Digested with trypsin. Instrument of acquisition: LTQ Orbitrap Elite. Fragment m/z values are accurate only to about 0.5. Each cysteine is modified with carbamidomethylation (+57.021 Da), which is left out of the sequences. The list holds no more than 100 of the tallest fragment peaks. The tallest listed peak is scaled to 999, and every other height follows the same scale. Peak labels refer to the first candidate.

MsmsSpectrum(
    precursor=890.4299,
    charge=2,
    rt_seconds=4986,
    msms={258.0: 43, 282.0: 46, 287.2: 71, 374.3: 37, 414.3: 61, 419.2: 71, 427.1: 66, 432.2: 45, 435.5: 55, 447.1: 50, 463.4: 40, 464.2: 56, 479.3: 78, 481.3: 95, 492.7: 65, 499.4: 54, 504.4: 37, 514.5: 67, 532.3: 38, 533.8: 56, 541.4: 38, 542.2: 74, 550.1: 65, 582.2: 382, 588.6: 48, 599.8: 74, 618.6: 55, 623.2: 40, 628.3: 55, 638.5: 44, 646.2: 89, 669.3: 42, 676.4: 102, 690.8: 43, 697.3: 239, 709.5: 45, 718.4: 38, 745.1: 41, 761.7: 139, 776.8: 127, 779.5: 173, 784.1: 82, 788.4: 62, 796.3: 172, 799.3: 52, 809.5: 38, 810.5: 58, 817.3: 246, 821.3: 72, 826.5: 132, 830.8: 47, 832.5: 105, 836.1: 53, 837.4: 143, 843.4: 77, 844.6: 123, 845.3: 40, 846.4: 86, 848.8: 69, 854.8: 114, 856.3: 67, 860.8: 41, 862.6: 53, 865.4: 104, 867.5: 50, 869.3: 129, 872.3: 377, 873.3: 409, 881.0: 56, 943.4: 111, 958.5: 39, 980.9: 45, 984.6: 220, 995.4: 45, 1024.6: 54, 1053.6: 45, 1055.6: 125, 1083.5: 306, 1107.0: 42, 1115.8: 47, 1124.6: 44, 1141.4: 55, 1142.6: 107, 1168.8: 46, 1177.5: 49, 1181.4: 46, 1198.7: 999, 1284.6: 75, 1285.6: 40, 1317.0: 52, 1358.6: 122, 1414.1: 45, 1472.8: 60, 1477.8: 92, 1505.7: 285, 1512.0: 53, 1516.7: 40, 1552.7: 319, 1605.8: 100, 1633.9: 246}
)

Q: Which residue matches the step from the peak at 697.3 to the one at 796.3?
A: Here the gap is 99.0, a match for valine (V) with its residue mass of 99.1.

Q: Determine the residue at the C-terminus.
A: K = lysine.

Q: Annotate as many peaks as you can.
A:
| m/z | ion |
|---|---|
| 481.3 | a5 |
| 582.2 | y4 |
| 638.5 | b6 |
| 697.3 | y5 |
| 709.5 | b7 |
| 776.8 | y13^2 |
| 796.3 | y6 |
| 809.5 | a8 |
| 817.3 | b14^2 |
| 837.4 | b8 |
| 943.4 | y7 |
| 984.6 | b9 |
| 1053.6 | y8-H2O |
| 1055.6 | a10 |
| 1083.5 | b10 |
| 1124.6 | y9-H2O |
| 1142.6 | y9 |
| 1198.7 | b11 |
| 1358.6 | y11 or b12 |
| 1477.8 | a13 |
| 1505.7 | b13 |
| 1552.7 | y13 |
| 1605.8 | a14 |
| 1633.9 | b14 |

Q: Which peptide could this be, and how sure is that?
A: ARPPSEAQFVDCFQK
ID confidence: 99%

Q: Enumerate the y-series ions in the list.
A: y4, y5, y6, y7, y9 and y13.

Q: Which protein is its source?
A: Epidermal growth factor receptor kinase substrate 8-like protein 2 (EPS8L2, A0A8C0RDD2), residues 395 to 409 (shared; other genes: 1).

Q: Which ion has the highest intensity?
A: The peak at m/z 1198.7 is assigned to b11, which represents the first 11 residues (ARPPSEAQFVD), charge 1+.